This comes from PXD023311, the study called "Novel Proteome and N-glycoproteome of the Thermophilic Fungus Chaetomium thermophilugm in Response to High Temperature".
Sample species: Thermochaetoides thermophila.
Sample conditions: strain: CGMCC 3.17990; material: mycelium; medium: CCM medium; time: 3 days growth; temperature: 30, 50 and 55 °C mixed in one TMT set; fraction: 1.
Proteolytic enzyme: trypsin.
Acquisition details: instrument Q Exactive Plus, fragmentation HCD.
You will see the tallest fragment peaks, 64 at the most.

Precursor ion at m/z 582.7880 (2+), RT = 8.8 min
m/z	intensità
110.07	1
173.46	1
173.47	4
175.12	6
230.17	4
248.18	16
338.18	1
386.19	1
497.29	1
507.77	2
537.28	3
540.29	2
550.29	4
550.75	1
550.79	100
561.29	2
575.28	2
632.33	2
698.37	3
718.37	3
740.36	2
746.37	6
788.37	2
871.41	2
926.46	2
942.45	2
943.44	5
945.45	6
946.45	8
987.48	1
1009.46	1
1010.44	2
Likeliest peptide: (+229.16)-MAEANPM(+15.99)R
Reliability: 90%
Chemical formula: C44[13C]4H82N13[15N]O15S2
Bonds covered: 4 of 7
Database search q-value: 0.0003
Protein match: Reductase-like protein (CTHT_0068090, G0SGZ3)
Location: 231-238
Organism: Chaetomium thermophilum
Observed mass: 1163.561 Da
Residues whose order the peaks leave open: M1-E3, P6-M7
Ion assignments: y1 175.12, b3 561.29, b4 632.33, b5 746.37, y5-CH4SO 540.29, b7-CH4SO 926.46, a5 718.37, parent-CH4SO^2 550.79, intact tag 230.17